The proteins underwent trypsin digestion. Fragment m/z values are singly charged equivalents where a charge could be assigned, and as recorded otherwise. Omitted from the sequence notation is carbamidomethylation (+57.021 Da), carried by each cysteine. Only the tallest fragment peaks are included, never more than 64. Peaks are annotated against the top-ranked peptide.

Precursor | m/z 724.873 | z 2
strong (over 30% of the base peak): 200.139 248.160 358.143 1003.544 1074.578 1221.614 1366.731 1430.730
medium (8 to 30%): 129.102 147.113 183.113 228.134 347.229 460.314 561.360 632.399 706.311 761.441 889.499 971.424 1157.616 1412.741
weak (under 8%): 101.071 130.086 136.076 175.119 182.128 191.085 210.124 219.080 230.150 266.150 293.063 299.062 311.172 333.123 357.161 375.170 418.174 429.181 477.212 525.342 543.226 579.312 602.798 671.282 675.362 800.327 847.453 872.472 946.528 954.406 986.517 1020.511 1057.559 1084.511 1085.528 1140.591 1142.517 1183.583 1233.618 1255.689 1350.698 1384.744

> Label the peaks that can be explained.
y1: 147.113
y2: 248.160
y3: 347.229
y4: 460.314
y5: 561.360
y6: 632.399
y7: 761.441
y8: 889.499
y9: 1003.544
y10: 1074.578
y11: 1221.614
b2: 228.134
b3: 375.170
y1-H2O: 129.102
y1-NH3: 130.086
y2-H2O: 230.150
y8-NH3: 872.472
y9-NH3: 986.517
y10-NH3: 1057.559
y11-CH4SO: 1157.616
y11-NH3++: 602.798
b2-H2O: 210.124
b3-CH4SO: 311.172
b3-H2O: 357.161
b3-NH3: 358.143
b4-NH3: 429.181
b5-NH3: 543.226
b6-NH3: 671.282
b7-NH3: 800.327
b9-H2O: 971.424
b10-H2O: 1084.511
b11-H2O: 1183.583
a1: 101.071
a2: 200.139
internal M(+15.99)A-CO: 191.085
internal M(+15.99)A: 219.080
internal M(+15.99)AN: 333.123

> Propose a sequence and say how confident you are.
QVM(+15.99)ANQEATLVTK - 99%

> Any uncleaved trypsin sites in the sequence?
No site was missed.

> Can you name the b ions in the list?
b2 and b3.

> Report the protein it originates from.
Nuclear matrix constituent protein 1-like protein (LOC104226108, A0A1U7WNQ2, Nicotiana sylvestris), residues 346 to 358; it is shared, with other genes numbering 1.